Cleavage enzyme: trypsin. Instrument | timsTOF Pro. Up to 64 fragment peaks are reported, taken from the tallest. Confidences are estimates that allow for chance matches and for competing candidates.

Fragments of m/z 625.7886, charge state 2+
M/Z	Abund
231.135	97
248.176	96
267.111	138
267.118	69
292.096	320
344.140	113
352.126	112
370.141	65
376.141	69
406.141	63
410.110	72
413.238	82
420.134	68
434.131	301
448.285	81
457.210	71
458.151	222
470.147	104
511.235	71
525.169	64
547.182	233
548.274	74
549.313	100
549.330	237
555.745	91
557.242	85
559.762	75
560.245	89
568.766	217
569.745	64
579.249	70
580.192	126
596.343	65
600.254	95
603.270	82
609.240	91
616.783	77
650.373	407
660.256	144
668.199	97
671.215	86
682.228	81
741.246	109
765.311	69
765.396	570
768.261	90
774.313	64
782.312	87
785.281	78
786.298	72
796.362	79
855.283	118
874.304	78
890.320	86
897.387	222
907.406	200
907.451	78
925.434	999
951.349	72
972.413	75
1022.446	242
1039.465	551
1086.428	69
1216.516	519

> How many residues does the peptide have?
Length: 11 residues.

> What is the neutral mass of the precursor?
It is 1249.563 Da, since (m/z − 1.00728) × 2 gives that value.

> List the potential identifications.
NPNC(cam)DTTSLTK - 99%

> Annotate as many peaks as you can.
y4	448.285
y5 +T	549.330
y6 +T	650.373
y7 +D	765.396
y8 +C(cam)	925.434
y9 +N	1039.465
y10++ +P	568.766
b8	890.320
y2-NH3	231.135
y8-H2O	907.406
y9-NH3	1022.446
y9-H2O++	511.235
y10-H2O++	559.762
y10-NH3++	560.245
b7-H2O	785.281
precursor-H2O++	616.783